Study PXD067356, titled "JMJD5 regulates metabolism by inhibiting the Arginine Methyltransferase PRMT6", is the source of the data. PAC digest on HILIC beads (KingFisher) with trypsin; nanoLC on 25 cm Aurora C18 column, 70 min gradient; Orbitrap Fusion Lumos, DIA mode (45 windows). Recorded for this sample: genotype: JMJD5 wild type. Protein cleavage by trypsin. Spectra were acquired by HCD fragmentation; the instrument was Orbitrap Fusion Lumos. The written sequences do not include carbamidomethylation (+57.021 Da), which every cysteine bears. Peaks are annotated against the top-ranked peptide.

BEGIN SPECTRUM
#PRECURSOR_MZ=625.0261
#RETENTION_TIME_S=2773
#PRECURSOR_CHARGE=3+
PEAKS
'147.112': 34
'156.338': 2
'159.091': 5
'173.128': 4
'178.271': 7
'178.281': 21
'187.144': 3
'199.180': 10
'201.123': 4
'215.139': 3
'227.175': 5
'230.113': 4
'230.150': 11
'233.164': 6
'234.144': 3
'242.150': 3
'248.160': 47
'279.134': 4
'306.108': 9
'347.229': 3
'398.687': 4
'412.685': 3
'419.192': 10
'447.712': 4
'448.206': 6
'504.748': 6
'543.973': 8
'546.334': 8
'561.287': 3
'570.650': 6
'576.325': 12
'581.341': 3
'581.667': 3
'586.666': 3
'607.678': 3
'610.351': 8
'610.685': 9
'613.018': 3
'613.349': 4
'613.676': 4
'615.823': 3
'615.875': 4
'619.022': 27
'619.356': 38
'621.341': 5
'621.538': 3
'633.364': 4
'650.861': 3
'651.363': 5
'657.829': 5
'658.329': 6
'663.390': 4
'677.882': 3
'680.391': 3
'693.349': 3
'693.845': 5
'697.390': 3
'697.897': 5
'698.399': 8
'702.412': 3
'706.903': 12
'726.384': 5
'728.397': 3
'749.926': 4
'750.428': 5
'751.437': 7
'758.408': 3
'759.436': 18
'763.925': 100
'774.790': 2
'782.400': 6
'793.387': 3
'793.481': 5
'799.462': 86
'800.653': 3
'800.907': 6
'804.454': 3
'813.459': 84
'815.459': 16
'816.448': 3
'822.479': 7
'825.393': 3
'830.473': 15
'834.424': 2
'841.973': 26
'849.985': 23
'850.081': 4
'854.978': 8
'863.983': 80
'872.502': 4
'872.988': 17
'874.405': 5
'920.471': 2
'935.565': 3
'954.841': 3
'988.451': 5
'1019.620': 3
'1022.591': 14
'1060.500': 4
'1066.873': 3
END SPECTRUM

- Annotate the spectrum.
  {"y1": 147.11, "internal VT-CO": 173.13, "internal LT-CO": 187.14, "internal VT": 201.12, "internal LT": 215.14, "internal TGA": 230.11, "y2-H2O": 230.15, "internal GAL": 242.15, "y2": 248.16, "y3": 347.23, "b10²⁺": 546.33, "b11-NH3²⁺": 581.34, "precursor-H2O³⁺": 619.02, "precursor-NH3³⁺": 619.36, "b12²⁺": 663.39, "y13²⁺": 697.39, "b13-H2O²⁺": 697.90, "b13-H2O²⁺ isotope": 698.40, "b13²⁺": 706.90, "b7": 751.44, "b14²⁺": 763.93, "y7": 782.40, "b15-H2O²⁺": 804.45, "b15²⁺": 813.46, "y15-NH3²⁺": 815.46, "b8": 822.48, "b16-H2O²⁺": 854.98, "b16²⁺": 863.98, "b9": 935.57}

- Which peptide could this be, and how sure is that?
  (+42.01)-ALPRLTGALRSFSNVTK (confident, 99%)

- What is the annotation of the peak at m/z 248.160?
  What appears at m/z 248.160 is y2, namely the last 2 residues (TK), charge 1+.